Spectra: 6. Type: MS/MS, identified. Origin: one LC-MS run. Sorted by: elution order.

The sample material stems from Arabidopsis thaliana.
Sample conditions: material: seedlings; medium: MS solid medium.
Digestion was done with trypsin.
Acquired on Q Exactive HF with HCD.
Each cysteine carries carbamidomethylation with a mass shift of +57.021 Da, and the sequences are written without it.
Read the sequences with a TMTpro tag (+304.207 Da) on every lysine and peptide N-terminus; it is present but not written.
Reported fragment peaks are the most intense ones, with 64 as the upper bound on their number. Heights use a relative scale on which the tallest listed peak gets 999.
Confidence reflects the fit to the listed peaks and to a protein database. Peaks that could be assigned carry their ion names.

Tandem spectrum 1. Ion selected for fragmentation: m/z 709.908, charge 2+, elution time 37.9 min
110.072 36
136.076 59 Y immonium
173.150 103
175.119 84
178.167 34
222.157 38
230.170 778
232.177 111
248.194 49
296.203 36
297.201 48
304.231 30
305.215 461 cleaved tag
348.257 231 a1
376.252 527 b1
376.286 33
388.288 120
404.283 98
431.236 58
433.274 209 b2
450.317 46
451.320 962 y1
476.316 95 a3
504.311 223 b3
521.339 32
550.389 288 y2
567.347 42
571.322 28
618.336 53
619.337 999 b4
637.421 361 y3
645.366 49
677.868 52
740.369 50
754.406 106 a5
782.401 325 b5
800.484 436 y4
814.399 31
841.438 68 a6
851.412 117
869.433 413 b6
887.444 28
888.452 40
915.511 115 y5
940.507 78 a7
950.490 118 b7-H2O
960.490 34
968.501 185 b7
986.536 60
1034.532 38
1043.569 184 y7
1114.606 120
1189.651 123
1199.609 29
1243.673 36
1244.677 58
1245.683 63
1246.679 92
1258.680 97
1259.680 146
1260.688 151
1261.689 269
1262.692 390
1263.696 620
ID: AGADYSVK, 99%
Mods: only the fixed ones
Bonds covered: 7 of 7
Residues the ladder does not order: none

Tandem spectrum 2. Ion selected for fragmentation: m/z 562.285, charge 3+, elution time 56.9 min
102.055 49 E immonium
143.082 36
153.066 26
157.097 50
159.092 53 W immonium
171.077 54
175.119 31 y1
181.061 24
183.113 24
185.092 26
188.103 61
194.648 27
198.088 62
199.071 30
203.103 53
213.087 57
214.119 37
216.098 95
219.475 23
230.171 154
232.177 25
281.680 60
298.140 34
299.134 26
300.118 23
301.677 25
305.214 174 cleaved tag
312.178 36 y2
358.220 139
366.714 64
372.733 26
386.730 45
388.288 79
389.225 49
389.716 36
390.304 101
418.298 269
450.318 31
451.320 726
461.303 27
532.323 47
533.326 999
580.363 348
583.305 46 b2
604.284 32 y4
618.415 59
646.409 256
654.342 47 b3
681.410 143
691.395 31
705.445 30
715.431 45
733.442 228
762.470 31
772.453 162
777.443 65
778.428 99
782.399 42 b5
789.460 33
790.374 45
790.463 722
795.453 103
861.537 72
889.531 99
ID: YDAAGIWYEHR, 90%
Mods: only the fixed ones
Bonds covered: 6 of 10
Residues the ladder does not order: Y1-D2, A4-G5, I6-W7, Y8-E9

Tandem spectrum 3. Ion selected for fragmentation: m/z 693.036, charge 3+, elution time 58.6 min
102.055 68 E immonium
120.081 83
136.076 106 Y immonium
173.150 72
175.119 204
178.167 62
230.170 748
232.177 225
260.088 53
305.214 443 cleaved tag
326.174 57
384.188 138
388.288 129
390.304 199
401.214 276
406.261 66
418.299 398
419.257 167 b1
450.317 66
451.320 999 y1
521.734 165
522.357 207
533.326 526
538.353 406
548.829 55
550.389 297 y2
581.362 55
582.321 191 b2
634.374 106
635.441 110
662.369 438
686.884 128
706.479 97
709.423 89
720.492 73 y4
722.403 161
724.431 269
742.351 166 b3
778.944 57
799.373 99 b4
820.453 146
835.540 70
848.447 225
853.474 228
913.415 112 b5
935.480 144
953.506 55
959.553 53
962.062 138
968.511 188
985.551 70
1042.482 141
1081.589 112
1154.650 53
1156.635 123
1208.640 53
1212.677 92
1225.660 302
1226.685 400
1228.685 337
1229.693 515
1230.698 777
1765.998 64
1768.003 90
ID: NYCGNELSDGLVK, 99%
Mods: only the fixed ones
Bonds covered: 8 of 12
Residues the ladder does not order: E6-D9, G10-L11

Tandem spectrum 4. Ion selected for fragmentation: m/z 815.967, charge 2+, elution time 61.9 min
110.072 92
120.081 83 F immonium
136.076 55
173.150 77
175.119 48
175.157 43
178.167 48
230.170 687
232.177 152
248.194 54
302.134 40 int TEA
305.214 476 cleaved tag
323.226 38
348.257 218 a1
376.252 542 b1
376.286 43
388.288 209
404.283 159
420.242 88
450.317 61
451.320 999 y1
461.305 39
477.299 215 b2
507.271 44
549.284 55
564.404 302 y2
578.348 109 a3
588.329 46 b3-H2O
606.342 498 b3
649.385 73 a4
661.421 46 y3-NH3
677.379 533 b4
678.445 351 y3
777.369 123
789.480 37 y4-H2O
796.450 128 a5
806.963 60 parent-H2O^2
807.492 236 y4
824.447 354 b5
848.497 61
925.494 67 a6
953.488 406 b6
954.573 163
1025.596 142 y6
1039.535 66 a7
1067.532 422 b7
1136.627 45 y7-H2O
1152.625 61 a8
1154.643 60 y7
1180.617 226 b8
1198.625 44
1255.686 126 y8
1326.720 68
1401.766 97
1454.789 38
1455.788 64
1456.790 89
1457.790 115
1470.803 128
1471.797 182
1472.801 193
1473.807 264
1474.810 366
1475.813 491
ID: ATEAFENLK, 99%
Mods: only the fixed ones
Bonds covered: 8 of 8
Residues the ladder does not order: none

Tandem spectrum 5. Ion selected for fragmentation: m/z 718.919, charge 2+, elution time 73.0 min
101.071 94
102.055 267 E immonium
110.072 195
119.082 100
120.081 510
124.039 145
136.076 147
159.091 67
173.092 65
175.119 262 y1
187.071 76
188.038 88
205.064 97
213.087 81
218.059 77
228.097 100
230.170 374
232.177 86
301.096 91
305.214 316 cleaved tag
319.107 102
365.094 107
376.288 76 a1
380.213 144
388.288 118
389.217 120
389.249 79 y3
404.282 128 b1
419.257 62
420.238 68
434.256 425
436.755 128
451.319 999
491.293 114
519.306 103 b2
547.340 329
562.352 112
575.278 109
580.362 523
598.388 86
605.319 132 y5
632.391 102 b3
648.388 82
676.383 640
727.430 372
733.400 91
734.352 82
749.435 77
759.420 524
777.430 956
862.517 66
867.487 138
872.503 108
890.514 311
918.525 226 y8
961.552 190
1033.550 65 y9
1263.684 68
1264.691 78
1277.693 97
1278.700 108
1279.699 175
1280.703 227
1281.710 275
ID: VDILSSELTR, 90%
Mods: only the fixed ones
Bonds covered: 6 of 9
Residues the ladder does not order: L4-S5, S6-E7, L8-T9
Apparently also in the isolation window: ELETLATCGM(ox)FEK (3+, m/z 718.37): 451.319 (y1) | 547.340 (b2) | 580.362 (y2) | 676.383 (b3) | 727.430 (y3) | 777.430 (b4) | 890.514 (b5) | 961.552 (b6)

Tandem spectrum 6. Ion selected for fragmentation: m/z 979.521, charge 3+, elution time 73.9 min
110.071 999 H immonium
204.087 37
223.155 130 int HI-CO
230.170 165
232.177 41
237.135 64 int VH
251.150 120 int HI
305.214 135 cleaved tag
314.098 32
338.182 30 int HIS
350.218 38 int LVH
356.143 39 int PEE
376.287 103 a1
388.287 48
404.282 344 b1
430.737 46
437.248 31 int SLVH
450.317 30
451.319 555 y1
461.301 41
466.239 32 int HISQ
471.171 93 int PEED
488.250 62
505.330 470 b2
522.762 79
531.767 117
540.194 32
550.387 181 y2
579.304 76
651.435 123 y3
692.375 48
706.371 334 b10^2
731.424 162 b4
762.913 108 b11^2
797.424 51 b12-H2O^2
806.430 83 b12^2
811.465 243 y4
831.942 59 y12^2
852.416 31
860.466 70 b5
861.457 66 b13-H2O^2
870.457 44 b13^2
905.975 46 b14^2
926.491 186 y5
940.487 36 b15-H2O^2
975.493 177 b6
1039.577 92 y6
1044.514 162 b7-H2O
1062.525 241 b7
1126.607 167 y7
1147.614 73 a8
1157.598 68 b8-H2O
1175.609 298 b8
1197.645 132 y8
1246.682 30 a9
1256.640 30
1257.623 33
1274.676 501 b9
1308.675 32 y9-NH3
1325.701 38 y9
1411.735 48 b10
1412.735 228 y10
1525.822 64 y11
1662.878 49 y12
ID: VTPEEDSLVHISQASLDCTVK, 99%
Mods: only the fixed ones
Bonds covered: 19 of 20
Residues the ladder does not order: P3-E4